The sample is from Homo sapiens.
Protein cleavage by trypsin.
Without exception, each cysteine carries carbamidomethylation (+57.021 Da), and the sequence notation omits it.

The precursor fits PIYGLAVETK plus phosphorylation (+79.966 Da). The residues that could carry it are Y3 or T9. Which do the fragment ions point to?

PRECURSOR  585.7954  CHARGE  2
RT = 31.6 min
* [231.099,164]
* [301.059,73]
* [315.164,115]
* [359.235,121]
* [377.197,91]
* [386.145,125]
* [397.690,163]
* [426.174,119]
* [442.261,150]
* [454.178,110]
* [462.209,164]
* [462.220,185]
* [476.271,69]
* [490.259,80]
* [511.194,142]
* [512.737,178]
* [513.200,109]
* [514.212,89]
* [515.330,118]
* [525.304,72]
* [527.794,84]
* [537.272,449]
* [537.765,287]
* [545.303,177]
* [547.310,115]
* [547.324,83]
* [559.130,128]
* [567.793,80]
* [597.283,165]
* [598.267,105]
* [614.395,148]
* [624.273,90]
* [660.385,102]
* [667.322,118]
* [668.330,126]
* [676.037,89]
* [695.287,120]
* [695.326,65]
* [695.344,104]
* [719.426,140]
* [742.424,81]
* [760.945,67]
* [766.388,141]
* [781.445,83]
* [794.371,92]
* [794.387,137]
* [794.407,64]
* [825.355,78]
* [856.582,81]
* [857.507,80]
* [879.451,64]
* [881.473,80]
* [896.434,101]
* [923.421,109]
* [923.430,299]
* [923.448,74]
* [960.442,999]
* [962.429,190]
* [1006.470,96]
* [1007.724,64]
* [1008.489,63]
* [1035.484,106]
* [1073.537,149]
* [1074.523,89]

What is seen for b4 at 511.194, b7 at 794.387 and b8 at 923.430 fits Y3 and does not fit T9. Y3 carries the modification: PIY(ph)GLAVETK.

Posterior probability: 99%
Annotated peaks: 377.197 y3, 426.174 a3, 454.178 b3, 476.271 y4, 511.194 b4, 537.272 y9^2, 547.310 y5, 624.273 b5, 660.385 y6, 667.322 a6, 695.326 b6, 766.388 a7, 794.387 b7, 923.430 b8, 960.442 y8, 1006.470 b9-H2O, 1073.537 y9